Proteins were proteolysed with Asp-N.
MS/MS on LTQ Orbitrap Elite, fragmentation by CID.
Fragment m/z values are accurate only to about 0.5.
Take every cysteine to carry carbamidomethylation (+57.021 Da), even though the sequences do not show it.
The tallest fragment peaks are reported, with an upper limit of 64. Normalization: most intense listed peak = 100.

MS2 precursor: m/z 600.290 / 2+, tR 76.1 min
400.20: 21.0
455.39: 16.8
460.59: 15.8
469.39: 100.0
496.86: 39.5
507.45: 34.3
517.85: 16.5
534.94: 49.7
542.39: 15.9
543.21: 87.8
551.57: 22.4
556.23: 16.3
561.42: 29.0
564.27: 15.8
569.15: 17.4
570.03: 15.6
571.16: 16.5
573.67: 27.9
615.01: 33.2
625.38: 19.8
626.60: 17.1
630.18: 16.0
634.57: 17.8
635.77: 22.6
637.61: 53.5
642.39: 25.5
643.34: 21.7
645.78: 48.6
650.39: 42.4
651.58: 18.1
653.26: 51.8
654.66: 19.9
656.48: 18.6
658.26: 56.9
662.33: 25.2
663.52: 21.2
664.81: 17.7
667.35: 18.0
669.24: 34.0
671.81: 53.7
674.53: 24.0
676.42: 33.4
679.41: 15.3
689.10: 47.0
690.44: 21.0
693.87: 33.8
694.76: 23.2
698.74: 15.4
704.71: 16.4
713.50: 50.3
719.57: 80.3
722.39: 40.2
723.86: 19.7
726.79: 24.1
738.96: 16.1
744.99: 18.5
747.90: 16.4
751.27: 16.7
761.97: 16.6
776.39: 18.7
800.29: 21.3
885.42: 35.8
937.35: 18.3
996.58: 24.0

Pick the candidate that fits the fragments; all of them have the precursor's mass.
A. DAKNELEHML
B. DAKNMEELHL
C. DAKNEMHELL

A - DAKNELEHML. Matched b and y ions per candidate: 10 for A, 5 for B and 6 for C.

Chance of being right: 0.99
Annotation: {"400.20": "y3", "507.45": "y8++", "534.94": "b9++", "642.39": "y5", "800.29": "b7", "885.42": "y7", "937.35": "b8"}